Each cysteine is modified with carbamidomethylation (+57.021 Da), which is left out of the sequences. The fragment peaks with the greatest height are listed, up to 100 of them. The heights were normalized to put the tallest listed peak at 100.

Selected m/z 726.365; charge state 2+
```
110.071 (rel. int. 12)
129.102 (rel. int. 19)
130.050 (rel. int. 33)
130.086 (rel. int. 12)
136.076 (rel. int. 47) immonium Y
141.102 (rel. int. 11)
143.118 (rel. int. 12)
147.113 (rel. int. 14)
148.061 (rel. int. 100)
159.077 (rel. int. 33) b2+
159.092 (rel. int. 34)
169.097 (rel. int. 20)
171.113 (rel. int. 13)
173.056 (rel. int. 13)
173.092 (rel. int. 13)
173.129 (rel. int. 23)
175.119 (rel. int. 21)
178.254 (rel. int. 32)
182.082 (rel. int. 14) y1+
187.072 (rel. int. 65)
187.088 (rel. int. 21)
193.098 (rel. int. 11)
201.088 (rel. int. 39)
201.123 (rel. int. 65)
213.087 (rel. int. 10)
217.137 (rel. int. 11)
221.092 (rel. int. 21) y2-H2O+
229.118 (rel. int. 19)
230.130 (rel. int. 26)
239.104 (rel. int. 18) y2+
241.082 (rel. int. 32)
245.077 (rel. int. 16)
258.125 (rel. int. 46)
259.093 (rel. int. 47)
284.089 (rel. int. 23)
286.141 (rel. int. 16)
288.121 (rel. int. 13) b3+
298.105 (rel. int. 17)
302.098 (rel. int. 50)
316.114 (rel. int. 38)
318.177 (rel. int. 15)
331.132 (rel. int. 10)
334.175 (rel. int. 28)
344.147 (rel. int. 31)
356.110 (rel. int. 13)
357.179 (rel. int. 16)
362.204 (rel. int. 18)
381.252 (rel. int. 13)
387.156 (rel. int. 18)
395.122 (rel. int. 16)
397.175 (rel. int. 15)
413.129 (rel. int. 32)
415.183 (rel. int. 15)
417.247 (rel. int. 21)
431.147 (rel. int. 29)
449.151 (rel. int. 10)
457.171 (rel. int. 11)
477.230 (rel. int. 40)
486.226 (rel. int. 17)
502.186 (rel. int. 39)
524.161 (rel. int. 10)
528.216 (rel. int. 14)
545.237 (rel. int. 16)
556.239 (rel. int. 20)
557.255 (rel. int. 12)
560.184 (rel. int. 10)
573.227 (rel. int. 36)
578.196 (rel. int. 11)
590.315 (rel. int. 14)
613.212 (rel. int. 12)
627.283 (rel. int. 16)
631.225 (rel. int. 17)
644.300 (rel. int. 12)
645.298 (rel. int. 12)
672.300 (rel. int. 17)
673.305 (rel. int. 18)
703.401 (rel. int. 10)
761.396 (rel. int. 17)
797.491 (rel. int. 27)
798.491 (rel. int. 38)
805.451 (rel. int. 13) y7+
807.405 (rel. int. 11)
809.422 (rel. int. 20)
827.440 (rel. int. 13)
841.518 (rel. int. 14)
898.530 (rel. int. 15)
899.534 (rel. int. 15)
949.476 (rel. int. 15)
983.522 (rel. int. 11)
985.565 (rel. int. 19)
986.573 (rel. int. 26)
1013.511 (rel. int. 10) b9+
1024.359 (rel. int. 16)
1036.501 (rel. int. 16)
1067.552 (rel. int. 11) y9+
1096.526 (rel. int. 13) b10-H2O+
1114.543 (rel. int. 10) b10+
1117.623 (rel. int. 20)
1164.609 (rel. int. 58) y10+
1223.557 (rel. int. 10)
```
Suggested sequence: TGEPFDRPITVGY - 80%

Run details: Sample source (organism): Moorella thermoacetica ATCC 39073. Experimental condition: strain: ATCC 39073. The proteins underwent trypsin digestion. Measured on Orbitrap Fusion Lumos (HCD).